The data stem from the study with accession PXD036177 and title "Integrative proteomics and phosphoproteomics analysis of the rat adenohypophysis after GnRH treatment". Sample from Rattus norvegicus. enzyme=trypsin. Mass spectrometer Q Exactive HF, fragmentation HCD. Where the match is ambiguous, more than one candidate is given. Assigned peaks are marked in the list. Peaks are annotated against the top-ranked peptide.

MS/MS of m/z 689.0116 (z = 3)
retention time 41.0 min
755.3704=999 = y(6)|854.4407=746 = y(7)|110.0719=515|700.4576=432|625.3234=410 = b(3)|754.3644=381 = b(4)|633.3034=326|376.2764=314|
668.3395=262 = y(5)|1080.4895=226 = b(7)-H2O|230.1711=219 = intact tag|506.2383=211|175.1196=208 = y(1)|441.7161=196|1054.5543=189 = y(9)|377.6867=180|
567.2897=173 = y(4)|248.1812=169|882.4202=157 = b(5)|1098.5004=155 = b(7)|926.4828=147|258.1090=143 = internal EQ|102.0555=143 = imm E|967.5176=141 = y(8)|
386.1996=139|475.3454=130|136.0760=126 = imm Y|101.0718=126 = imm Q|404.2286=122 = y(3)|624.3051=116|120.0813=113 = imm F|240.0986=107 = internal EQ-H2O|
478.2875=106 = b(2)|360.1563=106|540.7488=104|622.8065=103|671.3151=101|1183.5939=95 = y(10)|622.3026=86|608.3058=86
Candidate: [TMT6plex]-FTM[Oxidation]EQESLVSTYTQR
Match probability: 99%
Mods: a TMT 6/10/11-plex tag on the N-terminus and oxidation on M3
Molecular formula: C86[13C]4H142N21[15N]O31S
Calculated mass: 2064.0037 Da
Intensity explained: 61%
Bond coverage: 12 of 14
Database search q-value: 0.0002
From protein: A-kinase anchor protein SPHKAP (Sphkap, P0C6C0)
Location: 511-525
Protein's organism: Rattus norvegicus
Residues the ladder does not order: F1-T2, T13-Q14